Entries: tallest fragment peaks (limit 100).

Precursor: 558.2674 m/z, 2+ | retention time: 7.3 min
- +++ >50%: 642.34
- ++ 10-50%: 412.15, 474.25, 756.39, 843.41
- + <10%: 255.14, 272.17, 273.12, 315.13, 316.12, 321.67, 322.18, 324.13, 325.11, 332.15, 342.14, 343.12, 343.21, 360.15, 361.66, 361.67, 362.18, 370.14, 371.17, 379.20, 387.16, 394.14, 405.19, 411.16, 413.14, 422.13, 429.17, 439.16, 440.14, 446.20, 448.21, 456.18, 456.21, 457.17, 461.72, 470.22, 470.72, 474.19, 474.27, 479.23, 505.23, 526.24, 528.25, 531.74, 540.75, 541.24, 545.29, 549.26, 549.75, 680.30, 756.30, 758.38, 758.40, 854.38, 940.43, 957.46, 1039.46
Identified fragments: y2-17 (255.14); y2 (272.17); b3 (273.12); internal NSN (316.12); y6(2+) (321.67); b4-18 (342.14); b4-17 (343.12); y3 (343.21); b4 (360.15); internal PAMA (371.17); internal ANSN (387.16); b5-18 (456.18); b5-17 (457.17); y9-18(2+) (470.22); y9-17(2+) (470.72); b5 (474.19); y4 (474.25); y9(2+) (479.23); y5 (545.29); precursor-18(2+) (549.26); precursor-17(2+) (549.75); y6 (642.34); b8-17 (756.30); y7 (756.39); y8 (843.41); y9-17 (940.43); y9 (957.46)
Leading candidate: SANSNPAMAPR
Confidence: very high
PTMs: none | Elemental formula: C44H74N16O16S | Calculated mass: 1114.5189 Da | Precursor error: +1.2 ppm | Explained intensity: 75% | From protein: Somatostatin (Sst, P60041) | Protein positions: 89-99

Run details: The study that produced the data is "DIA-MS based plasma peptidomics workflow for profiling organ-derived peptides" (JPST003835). Material from Mus musculus was analysed. Sample conditions: material: pancreas; extract: endogenous peptide extract. No enzymatic digestion preceded the measurement of these peptides. Source instrument: timsTOF HT.